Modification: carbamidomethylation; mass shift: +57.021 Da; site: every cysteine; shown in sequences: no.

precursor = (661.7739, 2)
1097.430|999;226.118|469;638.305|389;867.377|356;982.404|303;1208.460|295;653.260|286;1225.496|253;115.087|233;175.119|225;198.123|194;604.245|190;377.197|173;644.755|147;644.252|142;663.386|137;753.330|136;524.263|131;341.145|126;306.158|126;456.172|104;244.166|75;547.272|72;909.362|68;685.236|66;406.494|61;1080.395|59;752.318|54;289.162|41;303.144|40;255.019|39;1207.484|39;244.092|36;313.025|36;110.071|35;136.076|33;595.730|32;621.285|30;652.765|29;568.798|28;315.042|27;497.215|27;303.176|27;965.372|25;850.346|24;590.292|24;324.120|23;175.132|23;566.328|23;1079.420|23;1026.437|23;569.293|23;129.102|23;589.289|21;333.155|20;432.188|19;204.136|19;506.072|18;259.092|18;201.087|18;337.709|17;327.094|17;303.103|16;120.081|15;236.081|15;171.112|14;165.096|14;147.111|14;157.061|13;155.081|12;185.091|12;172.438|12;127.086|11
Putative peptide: PQDDNDNFAMR (99%)
Chemical formula: C53H79N17O21S
Monoisotopic mass: 1321.5357 Da
Precursor error: -1.9 ppm
Intensity explained: 74%
Bonds covered: 10 of 10
Order not shown by the fragments: none
Fragment matches: 120.081 = F immonium, 175.119 = y1, 198.123 = a2, 226.118 = b2, 244.092 = int QD, 306.158 = y2, 324.120 = b3-17, 333.155 = int NFA, 341.145 = b3, 377.197 = y3, 456.172 = b4, 524.263 = y4, 604.245 = y10-18^2, 621.285 = y5-17, 638.305 = y5, 652.765 = prec-18^2, 653.260 = prec-17^2, 685.236 = b6, 753.330 = y6, 850.346 = y7-17, 867.377 = y7, 965.372 = y8-17, 982.404 = y8, 1079.420 = y9-18, 1080.395 = y9-17, 1097.430 = y9, 1207.484 = y10-18, 1208.460 = y10-17, 1225.496 = y10

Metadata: Taxonomy: Homo sapiens. Ions fragmented via HCD.